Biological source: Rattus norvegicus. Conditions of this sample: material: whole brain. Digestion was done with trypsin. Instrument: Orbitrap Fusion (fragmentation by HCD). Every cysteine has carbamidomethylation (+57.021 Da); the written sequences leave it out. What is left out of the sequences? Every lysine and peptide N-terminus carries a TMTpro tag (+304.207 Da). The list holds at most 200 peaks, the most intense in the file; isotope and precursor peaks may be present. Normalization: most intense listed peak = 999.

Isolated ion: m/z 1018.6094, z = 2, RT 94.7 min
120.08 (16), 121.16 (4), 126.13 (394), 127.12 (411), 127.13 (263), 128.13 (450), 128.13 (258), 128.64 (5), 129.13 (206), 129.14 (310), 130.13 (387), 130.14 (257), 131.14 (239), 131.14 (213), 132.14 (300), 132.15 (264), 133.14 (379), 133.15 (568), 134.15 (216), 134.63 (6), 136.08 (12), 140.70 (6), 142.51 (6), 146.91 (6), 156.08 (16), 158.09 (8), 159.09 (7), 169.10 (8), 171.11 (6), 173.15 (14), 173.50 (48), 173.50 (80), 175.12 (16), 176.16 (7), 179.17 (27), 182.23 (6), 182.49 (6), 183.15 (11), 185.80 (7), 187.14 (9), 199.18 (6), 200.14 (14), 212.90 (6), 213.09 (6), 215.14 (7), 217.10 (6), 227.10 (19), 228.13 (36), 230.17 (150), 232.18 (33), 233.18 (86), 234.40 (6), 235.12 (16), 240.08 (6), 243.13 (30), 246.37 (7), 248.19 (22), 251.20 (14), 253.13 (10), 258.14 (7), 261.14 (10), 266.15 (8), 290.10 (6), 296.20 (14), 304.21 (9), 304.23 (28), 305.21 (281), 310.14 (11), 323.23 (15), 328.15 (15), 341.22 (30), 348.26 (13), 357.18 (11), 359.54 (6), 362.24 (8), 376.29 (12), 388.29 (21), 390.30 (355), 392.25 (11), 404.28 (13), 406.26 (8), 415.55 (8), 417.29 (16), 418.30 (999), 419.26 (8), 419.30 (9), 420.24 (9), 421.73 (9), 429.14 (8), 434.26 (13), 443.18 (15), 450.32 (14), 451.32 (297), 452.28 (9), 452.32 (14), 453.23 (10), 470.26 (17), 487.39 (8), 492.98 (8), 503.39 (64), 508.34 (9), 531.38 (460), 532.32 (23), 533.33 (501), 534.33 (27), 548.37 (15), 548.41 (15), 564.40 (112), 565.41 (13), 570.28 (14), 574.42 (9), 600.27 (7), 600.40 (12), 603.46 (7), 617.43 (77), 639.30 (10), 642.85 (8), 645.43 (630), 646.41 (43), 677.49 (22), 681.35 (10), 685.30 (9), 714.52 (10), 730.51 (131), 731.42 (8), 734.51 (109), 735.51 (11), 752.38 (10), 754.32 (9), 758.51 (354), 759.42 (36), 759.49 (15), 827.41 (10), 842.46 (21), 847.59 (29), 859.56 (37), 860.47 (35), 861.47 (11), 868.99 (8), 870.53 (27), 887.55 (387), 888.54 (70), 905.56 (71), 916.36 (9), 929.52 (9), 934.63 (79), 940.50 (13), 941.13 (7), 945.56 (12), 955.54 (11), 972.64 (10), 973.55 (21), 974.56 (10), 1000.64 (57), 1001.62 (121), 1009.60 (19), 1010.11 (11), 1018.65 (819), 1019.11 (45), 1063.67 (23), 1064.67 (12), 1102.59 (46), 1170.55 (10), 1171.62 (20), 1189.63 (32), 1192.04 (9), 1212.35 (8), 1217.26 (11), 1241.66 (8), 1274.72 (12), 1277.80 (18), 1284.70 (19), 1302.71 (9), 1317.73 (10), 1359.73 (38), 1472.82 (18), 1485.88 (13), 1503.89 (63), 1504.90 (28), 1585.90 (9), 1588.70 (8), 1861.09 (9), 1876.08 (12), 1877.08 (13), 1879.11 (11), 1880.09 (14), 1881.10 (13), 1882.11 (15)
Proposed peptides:
#1 LDPETLESLGLIK [near certain, 99%]
Formula: C80[13C]14H160N16[15N]4O28 | Calculated mass: 2035.2062 Da | Precursor error: -1.0 ppm | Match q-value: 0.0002 | Precursor neutral mass: 2035.204 Da
Assigned peaks: reporter ion at 126.13; reporter ion at 127.12; reporter ion at 127.13; reporter ion at 128.13; reporter ion at 128.13; reporter ion at 129.13; reporter ion at 129.14; reporter ion at 130.13; reporter ion at 130.14; reporter ion at 131.14; reporter ion at 131.14; reporter ion at 132.14; reporter ion at 132.15; reporter ion at 133.14; reporter ion at 133.15; reporter ion at 134.15; LG internal at 171.11; TL-CO internal at 187.14; DP internal at 213.09; TL internal at 215.14; PE internal at 227.10; LE internal at 243.13; SLG internal at 258.14; whole tag at 305.21; PET-H2O internal at 310.14; PET internal at 328.15; a1 at 390.30; b1 at 418.30; b1 M+1 at 419.30; DPET internal at 443.18; y1 at 451.32; y1 M+1 at 452.32; b2 at 533.33; b2 M+1 at 534.33; y2 at 564.40; y2 M+1 at 565.41; PETLE internal at 570.28; y3 at 677.49; a4 at 731.42; y4 at 734.51; y4 M+1 at 735.51; b4 at 759.42; b5-H2O at 842.46; y5 at 847.59; b5 at 860.47; b5 M+1 at 861.47; y6 at 934.63; a6 at 945.56; b6-H2O at 955.54; b6 at 973.55; b6 M+1 at 974.56; prec-H2O^2 at 1009.60; prec-H2O^2 M+1 at 1010.11; y7 at 1063.67; y7 M+1 at 1064.67; b7 at 1102.59; b8-H2O at 1171.62; b8 at 1189.63; a9 at 1274.72; y9 at 1277.80; b9-H2O at 1284.70; b9 at 1302.71; b10 at 1359.73; b11 at 1472.82; y11-H2O at 1485.88; y11 at 1503.89; y11 M+1 at 1504.90; b12 at 1585.90